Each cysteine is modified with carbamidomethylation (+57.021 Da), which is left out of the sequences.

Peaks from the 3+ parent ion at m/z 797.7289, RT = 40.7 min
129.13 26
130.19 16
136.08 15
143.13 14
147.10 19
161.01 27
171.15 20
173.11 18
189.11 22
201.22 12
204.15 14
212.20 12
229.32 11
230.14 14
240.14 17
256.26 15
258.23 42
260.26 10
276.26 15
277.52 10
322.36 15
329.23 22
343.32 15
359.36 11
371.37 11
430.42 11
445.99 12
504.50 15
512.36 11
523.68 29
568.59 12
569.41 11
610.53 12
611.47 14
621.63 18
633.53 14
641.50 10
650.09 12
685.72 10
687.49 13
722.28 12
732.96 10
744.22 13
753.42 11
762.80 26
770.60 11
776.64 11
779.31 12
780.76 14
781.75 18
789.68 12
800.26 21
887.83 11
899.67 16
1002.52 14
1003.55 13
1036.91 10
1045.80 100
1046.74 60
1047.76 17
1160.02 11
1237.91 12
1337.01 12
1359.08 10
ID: TSSISTQEAQEALPWEEGATKK
Estimated confidence: fairly confident
PTMs: none
Chemical formula: C102H163N27O39
Calculated monoisotopic mass: 2390.1601 Da
Error: +2.0 ppm
Bond coverage: 6 of 21
Residues whose order the peaks leave open: T1-S3, I4-A9, Q10-L13, P14-E16, G18-K21
Matched peaks:
mz,ion
147.10,y1
171.15,b2-18
189.11,b2 or y3(2+)
258.23,b3-18 or y2-17
276.26,b3
359.36,y3-17
371.37,b4-18
430.42,y4-17
504.50,y5
523.68,y9(2+)
633.53,y6
687.49,b7-18
744.22,y13(2+)
1045.80,y9
1046.74,y9+i

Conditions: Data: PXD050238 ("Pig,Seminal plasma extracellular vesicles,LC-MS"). The biological source of the sample is Sus scrofa domesticus. Proteomics of seminal plasma extracellular vesicles from boars with extremely high or low sperm motility, to find protein biomarkers related to sperm motility. Twelve boars were studied, six per motility group. Sample conditions: strain: Yorkshire; material: seminal plasma extracellular vesicles; extract: ultracentrifugation-isolated vesicles, urea lysis, FASP trypsin digest. The peptides come from proteins digested with trypsin. Instrument: Orbitrap Fusion; fragmentation: HCD. MS2 resolution: low (0.5 m/z tolerance).